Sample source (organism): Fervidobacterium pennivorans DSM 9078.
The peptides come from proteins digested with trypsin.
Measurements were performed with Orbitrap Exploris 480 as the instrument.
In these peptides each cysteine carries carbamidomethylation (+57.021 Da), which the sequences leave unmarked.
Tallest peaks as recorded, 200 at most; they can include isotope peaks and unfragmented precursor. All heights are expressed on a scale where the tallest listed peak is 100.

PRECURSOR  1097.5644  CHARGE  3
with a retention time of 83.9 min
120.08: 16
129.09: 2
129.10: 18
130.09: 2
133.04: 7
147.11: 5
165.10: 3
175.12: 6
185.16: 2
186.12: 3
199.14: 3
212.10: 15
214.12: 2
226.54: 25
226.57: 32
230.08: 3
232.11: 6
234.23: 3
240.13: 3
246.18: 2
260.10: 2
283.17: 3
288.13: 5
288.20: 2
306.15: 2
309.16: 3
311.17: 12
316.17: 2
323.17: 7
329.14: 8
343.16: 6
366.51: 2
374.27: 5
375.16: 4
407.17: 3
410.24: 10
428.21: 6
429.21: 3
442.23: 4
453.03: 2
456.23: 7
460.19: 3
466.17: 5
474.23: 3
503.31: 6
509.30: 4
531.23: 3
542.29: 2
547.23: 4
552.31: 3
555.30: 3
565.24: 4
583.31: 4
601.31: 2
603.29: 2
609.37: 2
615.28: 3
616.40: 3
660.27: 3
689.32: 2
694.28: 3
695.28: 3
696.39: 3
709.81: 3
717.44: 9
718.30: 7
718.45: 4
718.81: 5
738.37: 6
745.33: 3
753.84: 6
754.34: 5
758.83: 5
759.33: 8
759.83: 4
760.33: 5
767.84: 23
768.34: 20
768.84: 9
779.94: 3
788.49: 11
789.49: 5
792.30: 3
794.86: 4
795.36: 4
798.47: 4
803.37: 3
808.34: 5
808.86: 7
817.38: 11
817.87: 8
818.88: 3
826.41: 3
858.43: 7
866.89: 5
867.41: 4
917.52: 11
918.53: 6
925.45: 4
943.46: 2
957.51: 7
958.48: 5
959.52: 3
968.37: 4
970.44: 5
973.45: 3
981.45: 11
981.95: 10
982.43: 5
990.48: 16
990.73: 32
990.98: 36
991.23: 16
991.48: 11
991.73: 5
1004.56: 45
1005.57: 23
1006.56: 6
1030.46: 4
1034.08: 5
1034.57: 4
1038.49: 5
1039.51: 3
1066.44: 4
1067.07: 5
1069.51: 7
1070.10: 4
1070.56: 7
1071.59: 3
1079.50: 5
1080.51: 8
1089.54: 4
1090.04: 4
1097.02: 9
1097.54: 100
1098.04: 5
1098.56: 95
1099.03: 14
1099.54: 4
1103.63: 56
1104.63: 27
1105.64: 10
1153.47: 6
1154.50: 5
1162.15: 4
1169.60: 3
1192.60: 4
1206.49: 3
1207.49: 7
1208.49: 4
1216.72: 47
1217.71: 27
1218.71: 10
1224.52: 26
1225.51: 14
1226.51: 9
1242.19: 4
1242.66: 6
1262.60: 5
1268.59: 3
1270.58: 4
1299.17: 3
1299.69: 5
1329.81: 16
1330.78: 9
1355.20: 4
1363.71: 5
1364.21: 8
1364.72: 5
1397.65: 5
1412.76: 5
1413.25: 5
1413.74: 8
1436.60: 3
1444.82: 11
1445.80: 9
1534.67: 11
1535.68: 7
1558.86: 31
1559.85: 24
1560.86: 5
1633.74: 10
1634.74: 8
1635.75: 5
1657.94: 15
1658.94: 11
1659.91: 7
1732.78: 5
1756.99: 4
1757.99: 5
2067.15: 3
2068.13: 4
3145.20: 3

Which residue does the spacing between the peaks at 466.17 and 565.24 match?
Subtraction gives 99.07, which matches the residue mass of valine (V) (99.07).

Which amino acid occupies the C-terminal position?
Lysine, written K.

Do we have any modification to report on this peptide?
No modifications to list.

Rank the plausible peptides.
GTFCVENCGKAPNVVVNDIIVSEATIEKVK
P(correct): 0.99
Other possibilities: none

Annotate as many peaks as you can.
147.11 = y1, 246.18 = y2, 374.27 = y3, 503.31 = y4, 616.40 = y5, 717.44 = y6, 788.49 = y7, 917.52 = y8, 1004.56 = y9, 1103.63 = y10, 552.31 = y10^2, 1216.72 = y11, 1329.81 = y12, 1444.82 = y13, 1558.86 = y14, 779.94 = y14^2, 1657.94 = y15, 1756.99 = y16, 2067.15 = y19, 1034.08 = y19^2, 1162.15 = y22^2, 1242.19 = y23^2, 1299.17 = y24^2, 1363.71 = y25^2, 306.15 = b3, 466.17 = b4, 565.24 = b5, 694.28 = b6, 808.34 = b7, 968.37 = b8, 1153.47 = b10, 1224.52 = b11, 718.30 = b13^2, 1534.67 = b14, 767.84 = b14^2, 1633.74 = b15, 817.38 = b15^2, 1732.78 = b16, 866.89 = b16^2, 981.45 = b18^2, 129.10 = y1-H2O, 130.09 = y1-NH3, 1355.20 = y25-NH3^2, 288.13 = b3-H2O, 547.23 = b5-H2O, 1206.49 = b11-H2O, 1207.49 = b11-NH3, 758.83 = b14-H2O^2, 759.33 = b14-NH3^2, 808.86 = b15-NH3^2, 186.12 = internal GK, 199.14 = internal VV, 212.10 = internal PN, 214.12 = internal NV, 230.08 = internal ND, 260.10 = internal CV, 311.17 = internal PNV, 329.14 = internal VND, 343.16 = internal VEN, 407.17 = internal FCV, 410.24 = internal PNVV, 428.21 = internal VVND, 442.23 = internal VNDI, 460.19 = internal NCGK, 120.08 = imm(F), 133.04 = imm(C(cam)), 718.45 = y6 isotope, 718.81 = b13^2 isotope, 768.34 = b14^2 isotope, 789.49 = y7 isotope, 918.53 = y8 isotope, 981.95 = b18^2 isotope, 1005.57 = y9 isotope, 1034.57 = y19^2 isotope, 1104.63 = y10 isotope, 1105.64 = y10 2nd isotope, 1208.49 = b11-NH3 isotope, 1217.71 = y11 isotope, 1218.71 = y11 2nd isotope, 1364.21 = y25^2 isotope, 1364.72 = y25^2 2nd isotope, 1535.68 = b14 isotope, 1559.85 = y14 isotope, 1560.86 = y14 2nd isotope, 1634.74 = b15 isotope, 1635.75 = b15 2nd isotope, 1658.94 = y15 isotope, 1757.99 = y16 isotope

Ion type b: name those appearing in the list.
b3, b4, b5, b6, b7, b8, b10, b11, b13, b14, b15, b16 and b18.